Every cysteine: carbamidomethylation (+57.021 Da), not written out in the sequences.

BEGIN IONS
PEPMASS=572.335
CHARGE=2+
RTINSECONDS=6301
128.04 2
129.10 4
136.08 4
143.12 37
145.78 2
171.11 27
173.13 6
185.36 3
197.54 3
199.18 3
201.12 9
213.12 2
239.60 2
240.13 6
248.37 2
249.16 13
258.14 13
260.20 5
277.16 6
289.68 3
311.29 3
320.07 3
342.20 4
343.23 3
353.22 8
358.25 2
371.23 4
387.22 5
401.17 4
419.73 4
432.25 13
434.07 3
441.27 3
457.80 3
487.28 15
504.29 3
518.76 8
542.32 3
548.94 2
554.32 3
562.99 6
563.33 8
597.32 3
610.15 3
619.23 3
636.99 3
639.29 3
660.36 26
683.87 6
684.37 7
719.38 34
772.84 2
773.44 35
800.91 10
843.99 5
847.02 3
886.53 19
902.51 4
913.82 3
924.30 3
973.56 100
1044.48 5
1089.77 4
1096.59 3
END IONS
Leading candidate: AVSLLK[+100.0160]GDLK, 90%
Chemical formula: C51H90N12O17; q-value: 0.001; Protein: Altered inheritance of mitochondria protein 41, mitochondrial (AIM41, Q12032); Protein positions: 28-37; Stretches of unproven order: A1-V2, G7-D8, L9-K10
Peak identities: y8 973.56, a2 143.12, y6 773.44, b2 171.11, y5 660.36, y7 886.53, y8 2+ 487.28, b3 258.14, y4 432.25, internal-SL 201.12, b4-H2O 353.22, precursor-H2O 2+ 563.33, internal-SL-CO 173.13, b3-H2O 240.13, y6 2+ 387.22, y2 260.20, internal-K[+100.0160]GD 401.17, b4 371.23, internal-LK[+100.0160] 342.20, y1-H2O 129.10, a4 343.23, internal-SLLK[+100.0160] 542.32

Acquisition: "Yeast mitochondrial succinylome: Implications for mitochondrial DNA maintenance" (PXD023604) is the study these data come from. Sample organism: Saccharomyces cerevisiae. Digestion of the proteins employed trypsin. Acquisition details: instrument LTQ Orbitrap Elite, fragmentation HCD.